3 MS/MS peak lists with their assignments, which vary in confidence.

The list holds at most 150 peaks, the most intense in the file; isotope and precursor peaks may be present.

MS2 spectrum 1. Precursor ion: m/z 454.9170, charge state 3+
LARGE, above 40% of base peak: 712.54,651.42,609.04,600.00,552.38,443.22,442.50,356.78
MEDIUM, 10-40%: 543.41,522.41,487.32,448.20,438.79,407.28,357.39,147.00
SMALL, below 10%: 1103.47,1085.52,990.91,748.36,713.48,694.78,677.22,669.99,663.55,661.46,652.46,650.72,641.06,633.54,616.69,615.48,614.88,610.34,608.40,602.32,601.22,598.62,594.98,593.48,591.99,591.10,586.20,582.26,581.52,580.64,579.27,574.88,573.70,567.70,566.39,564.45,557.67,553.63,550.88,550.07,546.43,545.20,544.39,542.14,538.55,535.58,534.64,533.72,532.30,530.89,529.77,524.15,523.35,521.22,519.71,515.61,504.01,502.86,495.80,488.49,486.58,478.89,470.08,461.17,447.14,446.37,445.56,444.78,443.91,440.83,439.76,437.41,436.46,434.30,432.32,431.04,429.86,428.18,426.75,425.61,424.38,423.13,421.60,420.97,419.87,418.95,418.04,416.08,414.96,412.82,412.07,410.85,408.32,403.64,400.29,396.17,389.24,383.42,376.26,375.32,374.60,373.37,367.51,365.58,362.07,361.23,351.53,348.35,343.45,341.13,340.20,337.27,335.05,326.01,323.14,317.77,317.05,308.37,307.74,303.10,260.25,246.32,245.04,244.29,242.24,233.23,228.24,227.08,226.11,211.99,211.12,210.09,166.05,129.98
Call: EMLIGSMLDLIK, probability 0.75; alternatively anything else, probability 0.25
Peak identities: 147.00 y1 | 260.25 y2 | 487.32 b4 | 488.49 b4 isotope | 600.00 b11-H2O++ | 608.40 y11-H2O++ | 609.04 b11++ | 1103.47 b10

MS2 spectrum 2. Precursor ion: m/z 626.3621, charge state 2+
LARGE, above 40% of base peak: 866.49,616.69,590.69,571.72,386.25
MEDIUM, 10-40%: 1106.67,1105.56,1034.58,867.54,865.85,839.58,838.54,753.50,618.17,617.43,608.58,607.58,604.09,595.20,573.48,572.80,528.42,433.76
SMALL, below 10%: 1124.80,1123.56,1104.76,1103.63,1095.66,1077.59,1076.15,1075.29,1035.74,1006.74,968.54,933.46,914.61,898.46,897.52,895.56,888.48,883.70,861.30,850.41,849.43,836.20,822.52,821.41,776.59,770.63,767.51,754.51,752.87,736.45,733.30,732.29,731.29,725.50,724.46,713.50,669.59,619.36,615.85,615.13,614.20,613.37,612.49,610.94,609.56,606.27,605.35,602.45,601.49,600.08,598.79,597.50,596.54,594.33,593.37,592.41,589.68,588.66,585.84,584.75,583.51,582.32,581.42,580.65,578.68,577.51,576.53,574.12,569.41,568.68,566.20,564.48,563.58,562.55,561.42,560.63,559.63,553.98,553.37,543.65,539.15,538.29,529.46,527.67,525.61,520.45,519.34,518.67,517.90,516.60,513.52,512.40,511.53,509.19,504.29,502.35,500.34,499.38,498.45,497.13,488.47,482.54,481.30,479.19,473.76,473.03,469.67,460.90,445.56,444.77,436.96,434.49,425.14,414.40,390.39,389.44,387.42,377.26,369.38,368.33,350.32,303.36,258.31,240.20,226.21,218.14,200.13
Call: RVTGNPQLPAAK, probability 0.99
Theoretical neutral mass: 1250.7095 Da
Share of listed intensity explained: 38%
Cleavages seen: 7 of 11
Peak identities: 218.14 y2 | 386.25 y4 | 387.42 y4 isotope | 433.76 b8++ | 499.38 y5 | 528.42 b5 | 529.46 b5 isotope | 617.43 prec-H2O++ | 618.17 prec-NH3++ | 724.46 y7 | 753.50 b7 | 754.51 b7 isotope | 838.54 y8 | 839.58 y8 isotope | 849.43 b8-NH3 | 850.41 b8-NH3 isotope | 866.49 b8 | 867.54 b8 isotope | 895.56 y9 | 1034.58 b10 | 1035.74 b10 isotope | 1105.56 b11 | 1106.67 b11 isotope

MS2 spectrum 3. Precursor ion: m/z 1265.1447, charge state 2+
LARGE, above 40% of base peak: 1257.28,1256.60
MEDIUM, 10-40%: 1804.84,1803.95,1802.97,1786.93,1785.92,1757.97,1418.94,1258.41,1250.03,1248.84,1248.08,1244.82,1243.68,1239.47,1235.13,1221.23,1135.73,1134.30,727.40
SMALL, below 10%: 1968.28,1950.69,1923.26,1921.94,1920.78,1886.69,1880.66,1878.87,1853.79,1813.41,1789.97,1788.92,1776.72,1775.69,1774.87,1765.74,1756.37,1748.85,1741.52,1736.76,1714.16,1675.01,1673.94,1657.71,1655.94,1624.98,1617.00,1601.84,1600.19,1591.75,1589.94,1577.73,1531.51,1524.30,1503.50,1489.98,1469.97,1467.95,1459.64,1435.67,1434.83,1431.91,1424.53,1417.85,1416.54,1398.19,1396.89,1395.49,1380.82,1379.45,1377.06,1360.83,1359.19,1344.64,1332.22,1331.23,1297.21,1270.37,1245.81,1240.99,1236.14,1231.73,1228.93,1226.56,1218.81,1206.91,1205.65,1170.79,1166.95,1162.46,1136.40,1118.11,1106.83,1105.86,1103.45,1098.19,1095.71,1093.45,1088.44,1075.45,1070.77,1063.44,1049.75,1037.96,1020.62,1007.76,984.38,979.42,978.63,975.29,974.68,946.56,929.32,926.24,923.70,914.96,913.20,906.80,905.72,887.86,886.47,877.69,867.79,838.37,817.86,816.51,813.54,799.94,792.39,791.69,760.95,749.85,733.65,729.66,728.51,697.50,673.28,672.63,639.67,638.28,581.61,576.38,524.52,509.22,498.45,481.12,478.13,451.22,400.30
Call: RVAGPQPAQTGAPQGSLGEYLFER, probability 0.90
Theoretical neutral mass: 2528.2772 Da
Share of listed intensity explained: 19%
Cleavages seen: 9 of 23
Peak identities: 451.22 y3 | 481.12 b5 | 727.40 y5 | 728.51 y5 isotope | 838.37 y6-H2O | 1063.44 b11 | 1134.30 b12 | 1231.73 b13 | 1416.54 b15 | 1655.94 b18-H2O | 1673.94 b18 | 1675.01 b18 isotope | 1785.92 b19-NH3 | 1786.93 b19-NH3 isotope | 1802.97 b19 | 1803.95 b19 isotope | 1920.78 y18 | 1921.94 y18 isotope

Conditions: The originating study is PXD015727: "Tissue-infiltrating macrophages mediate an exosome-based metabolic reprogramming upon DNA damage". Sample source (organism): Mus musculus. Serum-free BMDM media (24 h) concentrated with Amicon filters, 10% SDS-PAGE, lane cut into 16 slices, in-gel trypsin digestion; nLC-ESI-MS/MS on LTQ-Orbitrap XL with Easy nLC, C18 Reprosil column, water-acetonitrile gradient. enzyme=trypsin. Fragment masses are of low resolution, good to about 0.5 m/z.